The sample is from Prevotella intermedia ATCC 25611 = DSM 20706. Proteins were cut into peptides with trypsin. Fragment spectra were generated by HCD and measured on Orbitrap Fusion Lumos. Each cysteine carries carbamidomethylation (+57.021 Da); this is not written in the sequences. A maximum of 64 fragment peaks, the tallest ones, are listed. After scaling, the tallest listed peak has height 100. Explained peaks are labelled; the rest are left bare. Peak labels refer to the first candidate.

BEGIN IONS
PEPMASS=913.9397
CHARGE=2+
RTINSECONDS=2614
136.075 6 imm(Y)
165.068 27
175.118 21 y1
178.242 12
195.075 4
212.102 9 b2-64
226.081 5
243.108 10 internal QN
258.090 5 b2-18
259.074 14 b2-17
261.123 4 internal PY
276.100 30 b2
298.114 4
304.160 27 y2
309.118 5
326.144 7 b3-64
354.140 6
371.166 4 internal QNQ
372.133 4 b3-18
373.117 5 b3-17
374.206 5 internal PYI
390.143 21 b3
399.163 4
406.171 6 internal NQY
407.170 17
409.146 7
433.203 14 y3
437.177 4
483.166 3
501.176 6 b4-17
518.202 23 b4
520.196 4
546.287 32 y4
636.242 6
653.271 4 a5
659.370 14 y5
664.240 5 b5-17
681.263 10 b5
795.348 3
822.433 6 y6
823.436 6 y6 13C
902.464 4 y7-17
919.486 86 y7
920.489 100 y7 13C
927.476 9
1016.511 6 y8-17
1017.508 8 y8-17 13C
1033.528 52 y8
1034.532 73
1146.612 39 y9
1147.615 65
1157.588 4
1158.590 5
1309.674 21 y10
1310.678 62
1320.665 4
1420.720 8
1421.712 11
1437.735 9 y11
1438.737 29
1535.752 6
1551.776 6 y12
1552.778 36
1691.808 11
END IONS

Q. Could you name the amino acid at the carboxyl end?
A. Arginine, R.

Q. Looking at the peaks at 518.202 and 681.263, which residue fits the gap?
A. The separation is 163.061, consistent with tyrosine (Y) at residue mass 163.063.

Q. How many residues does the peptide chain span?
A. It contains 14 residues.

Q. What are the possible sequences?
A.
* M[+15.9949]QNQYLNPYILEER (99%)

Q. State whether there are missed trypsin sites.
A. Count: 0.

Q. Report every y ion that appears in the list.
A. y1, y2, y3, y4, y5, y6, y7, y8, y9, y10, y11 and y12.

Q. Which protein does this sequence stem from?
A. ATP-dependent Clp protease proteolytic subunit (clpP, A0A2M8M9X5), residues 25 to 38.

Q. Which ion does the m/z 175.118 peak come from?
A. The ion observed at m/z 175.118 is y1. It represents the last residue (R), charge 1+.